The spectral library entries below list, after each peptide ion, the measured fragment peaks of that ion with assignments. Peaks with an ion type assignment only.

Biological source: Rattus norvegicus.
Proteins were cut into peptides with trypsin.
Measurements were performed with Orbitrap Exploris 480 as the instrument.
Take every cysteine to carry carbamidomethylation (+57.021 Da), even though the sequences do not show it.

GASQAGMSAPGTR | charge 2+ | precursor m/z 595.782
175.119/100 = y(1)+;
776.372/65 = y(8)+;
847.408/54 = y(9)+;
588.310/34 = y(6)+;
216.098/23 = b(3)+;
430.241/22 = y(4)+;
129.066/17 = b(2)+;
719.351/13 = y(7)+;
326.146/9 = b(4)-H2O+;
479.234/7 = y(10)-H2O++;
415.197/5 = b(5)+;
276.168/5 = y(2)+
Estimated probability: 0.99

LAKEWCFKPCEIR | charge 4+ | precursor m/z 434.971
674.329/100 = y(5)+;
120.081/45 = imm F;
1109.522/27 = y(8)+;
1295.601/20 = y(9)+;
175.119/19 = y(1)+;
802.424/19 = y(6)+;
1424.644/17 = y(10)+;
288.203/16 = y(2)+;
949.493/14 = y(7)+;
200.139/13 = int(AK);
1552.739/12 = y(11)+;
157.134/10 = a(2)+;
1623.781/10 = y(12)+;
159.091/9 = imm W;
133.043/8 = imm C(cam);
577.276/8 = y(4)+;
329.182/8 = int(AKE);
288.134/7 = int(EW-CO);
417.246/7 = y(3)+;
280.111/7 = int(CF-CO);
276.171/7 = int(FK);
458.149/6 = int(EWC-H2O);
240.136/5 = int(KE-H2O);
476.160/4 = int(EWC);
185.129/4 = b(2)+;
347.117/3 = int(WC);
308.106/3 = int(CF);
298.118/3 = int(EW-H2O);
387.134/3 = int(PCE);
316.130/3 = int(EW);
639.792/3 = y(9)-NH3++;
475.249/2 = y(7)++;
319.122/2 = int(WC-CO);
258.146/2 = int(KE);
213.123/2 = b(4)-NH3++;
546.753/2 = y(8)-NH3++;
623.228/2 = int(EWCF)
Estimated probability: 0.99

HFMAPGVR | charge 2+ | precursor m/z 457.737
777.408/100 = y(7)+;
630.339/98 = y(6)+;
175.119/70 = y(1)+;
257.140/63 = a(2)+;
285.135/40 = b(2)+;
411.235/30 = y(4)-NH3+;
120.081/25 = imm F;
428.262/22 = y(4)+;
499.299/19 = y(5)+;
398.166/16 = b(3)-H2O+;
226.119/15 = int(APG);
254.149/5 = int(PGV);
416.176/5 = b(3)+;
487.213/4 = b(4)+
Estimated probability: 0.99

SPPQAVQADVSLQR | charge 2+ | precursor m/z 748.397
1311.701/100 = y(12)+;
157.097/88 = a(2)+;
704.880/55 = y(13)++;
916.484/47 = y(8)+;
185.092/46 = b(2)+;
1086.590/44 = y(10)+;
1015.552/35 = y(9)+;
226.119/30 = int(PQ);
602.362/27 = y(5)+;
656.355/26 = y(12)++;
788.426/22 = y(7)+;
175.119/22 = y(1)+;
1214.651/18 = y(11)+;
717.386/16 = y(6)+;
297.156/14 = int(PQA);
481.241/12 = b(5)+;
580.309/10 = b(6)+;
410.204/10 = b(4)+;
264.134/9 = b(3)-H2O+;
503.292/8 = y(4)+;
323.172/8 = int(PPQ);
201.123/8 = int(SL);
282.145/7 = b(3)+;
173.129/7 = int(SL-CO);
394.209/6 = int(PPQA);
396.225/6 = int(PQAV);
198.124/5 = int(PQ-CO);
228.134/5 = int(VQ);
598.825/4 = y(11)-H2O++;
299.172/4 = int(QAV);
171.113/4 = int(AV);
453.247/4 = a(5)+;
647.842/4 = y(12)-NH3++;
382.210/3 = a(4)+;
696.369/3 = y(13)-NH3++;
195.113/3 = int(PP);
143.118/3 = int(AV-CO)
Estimated probability: 0.99

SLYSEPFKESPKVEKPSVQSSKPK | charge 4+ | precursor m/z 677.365
173.128/100 = a(2)+;
136.076/61 = imm Y;
129.102/40 = y(1)-H2O+;
957.536/37 = y(9)+;
201.123/28 = b(2)+;
2127.183/26 = y(19)+;
244.166/23 = y(2)+;
2506.319/22 = y(22)+;
2343.257/14 = y(21)+;
1353.730/13 = precursor++;
1254.165/9 = y(22)++ isotope;
147.113/9 = y(1)+;
1085.628/7 = y(10)+;
251.102/7 = int(YS);
546.325/6 = y(5)+;
2238.222/6 = y(20)-H2O+;
1754.962/5 = y(16)+;
674.383/5 = y(6)+;
217.133/5 = int(PF-CO);
240.134/5 = int(KE-H2O);
2030.122/5 = y(18)+;
1253.663/5 = y(22)++;
364.187/5 = b(3)+;
860.484/4 = y(8)+;
1883.063/4 = y(17)+;
1538.894/4 = y(14)+;
373.224/4 = int(PFK);
813.466/4 = y(15)++;
1313.735/4 = y(12)+;
245.129/4 = int(PF);
217.082/4 = int(SE);
189.087/4 = int(SE-CO);
773.458/3 = y(7)+;
1214.674/3 = y(11)+;
2256.222/3 = y(20)+;
2488.298/3 = y(22)-H2O+;
1244.658/3 = y(22)-H2O++;
673.113/2 = precursor-NH3++++;
502.266/2 = int(EPFK);
673.363/2 = precursor-NH3++++ isotope;
589.295/2 = int(PFKES);
433.208/2 = b(4)-H2O+;
258.145/2 = int(KE);
372.261/2 = y(3)+;
451.219/2 = b(4)+;
216.135/2 = int(SK);
1055.585/2 = y(19)-NH3++;
513.634/2 = y(14)+++;
303.166/2 = int(SSK);
470.266/1 = y(9)-H2O++
Estimated probability: 0.99